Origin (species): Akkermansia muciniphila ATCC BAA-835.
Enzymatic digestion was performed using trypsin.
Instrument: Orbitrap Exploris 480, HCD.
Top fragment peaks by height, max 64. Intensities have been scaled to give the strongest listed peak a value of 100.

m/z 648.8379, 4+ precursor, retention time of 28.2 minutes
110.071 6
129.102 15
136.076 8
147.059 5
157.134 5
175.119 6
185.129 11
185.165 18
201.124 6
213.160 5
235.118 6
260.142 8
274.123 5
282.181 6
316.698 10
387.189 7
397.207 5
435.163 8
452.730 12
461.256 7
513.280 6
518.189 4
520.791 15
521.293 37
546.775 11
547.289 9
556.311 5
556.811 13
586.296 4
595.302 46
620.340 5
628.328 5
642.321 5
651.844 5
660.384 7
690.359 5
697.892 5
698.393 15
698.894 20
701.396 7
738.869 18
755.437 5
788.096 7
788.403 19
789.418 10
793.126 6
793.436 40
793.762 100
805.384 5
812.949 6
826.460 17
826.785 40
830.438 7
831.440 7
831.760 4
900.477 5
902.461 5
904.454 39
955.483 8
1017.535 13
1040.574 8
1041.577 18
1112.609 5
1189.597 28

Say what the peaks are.
513.280 y5; 955.483 y9; 546.775 y10++ +H; 1189.597 y11 +P; 595.302 y11++; 397.207 y11+++; 651.844 y12++ +I; 738.869 y13++ +C(+71.04); 788.403 y14++ +V; 902.461 y16++ +DI; 831.760 y21+++; 660.384 b5; 789.418 b6 +E; 904.454 b7 +D; 452.730 b7++; 1017.535 b8 +I; 129.102 y1-H2O; 201.124 y2-NH3; 586.296 y11-H2O++; 110.071 imm. H; 136.076 imm. Y

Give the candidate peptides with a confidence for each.
VYRQLEDIVC(+71.04)IPHEEAIHASAK (prob. 90%)